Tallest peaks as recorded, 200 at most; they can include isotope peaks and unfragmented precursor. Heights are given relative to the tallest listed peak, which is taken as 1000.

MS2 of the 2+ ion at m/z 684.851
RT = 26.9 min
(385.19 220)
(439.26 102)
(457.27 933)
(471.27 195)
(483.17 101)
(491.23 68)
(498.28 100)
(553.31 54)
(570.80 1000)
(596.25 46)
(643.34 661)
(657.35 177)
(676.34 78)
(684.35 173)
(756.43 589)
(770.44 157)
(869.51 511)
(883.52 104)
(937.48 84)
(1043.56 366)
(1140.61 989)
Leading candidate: NNPC[+57.0215]LIGE[+14.0157]PGVGK
Confidence in the match: low
Neutral mass: 1367.687 Da
Fragment ions:
- 657.35: y7
- 770.44: y8
- 883.52: y9
- 1043.56: y10
- 1140.61: y11
- 570.80: y11++
- 676.34: p-NH3++

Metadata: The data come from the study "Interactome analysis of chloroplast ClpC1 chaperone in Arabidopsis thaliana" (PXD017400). Species: Arabidopsis thaliana. Conditions of this sample: material: rosette leaf, StrepTactin affinity eluate. Protease used: trypsin. Instrument for these spectra: Q Exactive.